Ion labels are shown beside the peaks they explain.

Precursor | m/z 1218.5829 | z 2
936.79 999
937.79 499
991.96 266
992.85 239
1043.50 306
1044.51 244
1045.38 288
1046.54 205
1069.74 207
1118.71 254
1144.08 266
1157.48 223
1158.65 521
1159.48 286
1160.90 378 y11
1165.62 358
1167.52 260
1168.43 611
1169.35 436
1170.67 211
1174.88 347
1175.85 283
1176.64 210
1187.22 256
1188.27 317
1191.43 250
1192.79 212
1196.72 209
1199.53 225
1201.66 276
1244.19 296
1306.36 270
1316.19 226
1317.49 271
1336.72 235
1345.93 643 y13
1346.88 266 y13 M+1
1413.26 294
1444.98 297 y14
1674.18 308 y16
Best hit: NYQNGWTQVNAGGWDVAEIVSK
Confidence in the match: weak, 60%
Lower-ranked matches: other (weak, 40%)
Measured neutral mass: 2435.151 Da

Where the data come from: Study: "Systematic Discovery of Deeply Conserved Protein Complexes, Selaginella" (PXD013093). The sample originates from Selaginella moellendorffii. The sample: run type: fraction series; material: green tissue; extract: native protein extract, size exclusion chromatography; fraction: SEC fraction 26. Protease used: trypsin. For these measurements the instrument was Orbitrap Fusion Lumos. Fragments were measured at unit resolution, so match them within 0.5 m/z.